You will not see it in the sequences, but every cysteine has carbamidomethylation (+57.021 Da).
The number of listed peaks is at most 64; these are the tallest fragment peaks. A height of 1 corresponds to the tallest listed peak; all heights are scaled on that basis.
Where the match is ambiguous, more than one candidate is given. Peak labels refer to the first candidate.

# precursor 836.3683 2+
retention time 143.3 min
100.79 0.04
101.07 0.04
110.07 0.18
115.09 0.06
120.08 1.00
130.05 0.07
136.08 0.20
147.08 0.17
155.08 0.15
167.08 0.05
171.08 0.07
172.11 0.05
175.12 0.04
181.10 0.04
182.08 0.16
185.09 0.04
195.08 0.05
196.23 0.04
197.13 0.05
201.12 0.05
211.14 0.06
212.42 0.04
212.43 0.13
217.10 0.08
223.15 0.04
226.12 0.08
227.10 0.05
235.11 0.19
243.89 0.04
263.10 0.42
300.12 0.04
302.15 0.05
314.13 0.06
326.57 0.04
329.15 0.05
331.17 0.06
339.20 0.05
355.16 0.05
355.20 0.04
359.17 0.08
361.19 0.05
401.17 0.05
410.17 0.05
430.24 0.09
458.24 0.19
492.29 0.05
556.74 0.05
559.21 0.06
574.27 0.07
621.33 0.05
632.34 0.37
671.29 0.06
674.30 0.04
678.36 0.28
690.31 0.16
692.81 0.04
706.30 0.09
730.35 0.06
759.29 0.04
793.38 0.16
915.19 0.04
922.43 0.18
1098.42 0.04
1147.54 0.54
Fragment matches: 175.12 = y1 +R; 492.29 = y4 +LGF; 621.33 = y5 +E; 678.36 = y6 +G; 793.38 = y7 +D; 922.43 = y8 +E; 1147.54 = y10 +PQ; 574.27 = y10^2+; 263.10 = b2 +FD; 410.17 = b3 +F; 235.11 = a2; 226.12 = internal-PQ; 355.16 = internal-PQE; 101.07 = Imm-Q; 120.08 = Imm-F
Proposed peptide: FDFDPQEDGELGFR
P(correct): 99%
Calculated mass: 1670.7213 Da
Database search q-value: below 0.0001
Source protein: Growth factor receptor-bound protein 2 (GRB2, P62993)
Protein positions: 165-178
Organism: Homo sapiens
Precursor neutral mass: 1670.722 Da
Peptide ends: one end was not made by the enzyme
Stretches of unproven order: F1-D2, P5-Q6, L11-F13

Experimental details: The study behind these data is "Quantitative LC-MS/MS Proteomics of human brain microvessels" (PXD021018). Taxon: Homo sapiens. The sample: material: brain microvessels; extract: tryptic peptides (FASP). Proteolysis was carried out with trypsin. Mass spectrometer: Q Exactive HF. Fragmentation method: HCD.